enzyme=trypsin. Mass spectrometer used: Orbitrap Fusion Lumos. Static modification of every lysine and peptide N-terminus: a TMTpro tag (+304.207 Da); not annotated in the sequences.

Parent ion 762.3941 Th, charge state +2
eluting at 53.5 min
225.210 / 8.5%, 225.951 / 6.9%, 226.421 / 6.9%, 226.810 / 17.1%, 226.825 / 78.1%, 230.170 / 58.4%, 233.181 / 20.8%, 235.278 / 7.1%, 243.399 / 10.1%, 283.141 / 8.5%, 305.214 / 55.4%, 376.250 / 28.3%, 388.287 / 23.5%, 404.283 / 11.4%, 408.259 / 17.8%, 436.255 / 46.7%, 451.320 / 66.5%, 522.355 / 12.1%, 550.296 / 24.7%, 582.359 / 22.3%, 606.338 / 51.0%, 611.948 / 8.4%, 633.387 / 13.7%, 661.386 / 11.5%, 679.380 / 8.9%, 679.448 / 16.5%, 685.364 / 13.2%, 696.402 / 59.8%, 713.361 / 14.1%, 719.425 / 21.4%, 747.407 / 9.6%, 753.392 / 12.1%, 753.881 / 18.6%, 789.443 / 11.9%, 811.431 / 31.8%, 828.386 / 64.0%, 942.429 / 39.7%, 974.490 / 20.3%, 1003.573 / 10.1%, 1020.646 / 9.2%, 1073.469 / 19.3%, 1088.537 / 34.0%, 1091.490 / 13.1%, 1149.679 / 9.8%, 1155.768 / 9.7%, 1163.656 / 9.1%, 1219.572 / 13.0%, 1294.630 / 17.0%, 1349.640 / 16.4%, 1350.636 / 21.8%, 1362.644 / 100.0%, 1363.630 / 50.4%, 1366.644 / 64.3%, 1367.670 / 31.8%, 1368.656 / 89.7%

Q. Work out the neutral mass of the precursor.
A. M = (m/z − 1.00728) × 2 = 1522.774 Da.

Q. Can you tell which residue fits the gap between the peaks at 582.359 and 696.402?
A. That is a gap of 114.043, so it matches asparagine (N) (residue mass 114.043).

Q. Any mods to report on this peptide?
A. No, none to report.

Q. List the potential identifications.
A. {"MNYDNMK": 0.99}

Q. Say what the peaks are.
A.
- 305.214: whole tag
- 408.259: a1
- 436.255: b1
- 451.320: y1
- 550.296: b2
- 582.359: y2
- 679.380: y3-NH3
- 685.364: a3
- 696.402: y3
- 713.361: b3
- 753.392: precursor-H2O^2
- 753.881: precursor-NH3^2
- 811.431: y4
- 828.386: b4
- 942.429: b5
- 974.490: y5
- 1073.469: b6
- 1088.537: y6

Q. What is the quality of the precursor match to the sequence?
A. Since the calculated m/z is 762.3957, the error works out to -2.1 ppm.

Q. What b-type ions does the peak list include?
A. b1, b2, b3, b4, b5 and b6.